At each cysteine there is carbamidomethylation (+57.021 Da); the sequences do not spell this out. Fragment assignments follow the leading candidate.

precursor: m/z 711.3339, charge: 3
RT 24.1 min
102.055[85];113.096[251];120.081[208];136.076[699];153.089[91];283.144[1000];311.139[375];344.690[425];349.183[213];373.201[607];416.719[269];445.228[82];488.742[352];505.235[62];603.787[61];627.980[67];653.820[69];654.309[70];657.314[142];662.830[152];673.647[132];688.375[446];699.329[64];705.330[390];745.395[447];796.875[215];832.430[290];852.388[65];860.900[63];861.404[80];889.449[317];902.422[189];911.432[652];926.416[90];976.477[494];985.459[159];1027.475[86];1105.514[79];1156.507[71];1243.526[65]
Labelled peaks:
- imm. E, 102.055
- imm. F, 120.081
- imm. Y, 136.076
- a2, 283.144
- b2, 311.139
- y6^2, 344.690
- y7^2, 373.201
- y8^2, 416.719
- y9^2, 445.228
- y10^2, 488.742
- b8-18^2, 505.235
- y12^2, 603.787
- y6, 688.375
- parent-18^3, 705.330
- y7, 745.395
- y15^2, 796.875
- y8, 832.430
- y16-17^2, 852.388
- y16^2, 860.900
- y16^2+i, 861.404
- y9, 889.449
- y17-18^2, 902.422
- y17^2, 911.432
- b7, 926.416
- y10, 976.477
- b8, 1027.475
- y11, 1105.514
- b9, 1156.507
- b10, 1243.526
Proposed sequence: YFTQKEETESGSGPKSSRN
Estimated confidence: near certain, 99%
Mods: none
Elemental formula: C89H138N26O35
Theoretical neutral mass: 2130.9818 Da
Intensity explained: 85%
Protein match: Neuronal acetylcholine receptor subunit alpha-5 (CHRNA5, P30532)
Protein's organism: Homo sapiens
Residues the ladder does not order: Y1-F2, K5-E7, P14-N19

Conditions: The sample was prepared from Homo sapiens. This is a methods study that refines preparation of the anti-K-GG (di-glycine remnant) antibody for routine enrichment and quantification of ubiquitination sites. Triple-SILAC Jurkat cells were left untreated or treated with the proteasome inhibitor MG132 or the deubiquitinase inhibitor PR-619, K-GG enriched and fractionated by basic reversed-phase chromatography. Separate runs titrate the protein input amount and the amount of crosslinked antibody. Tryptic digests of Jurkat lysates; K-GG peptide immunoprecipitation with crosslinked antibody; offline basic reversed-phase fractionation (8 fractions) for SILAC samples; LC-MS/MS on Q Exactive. The sample: strain: Jurkat; extract: K-GG peptide immunoprecipitation; method: SILAC triple labelling (light/medium/heavy), basic reversed-phase fractionation; fraction: basic reversed-phase fraction 7. Ions fragmented via HCD.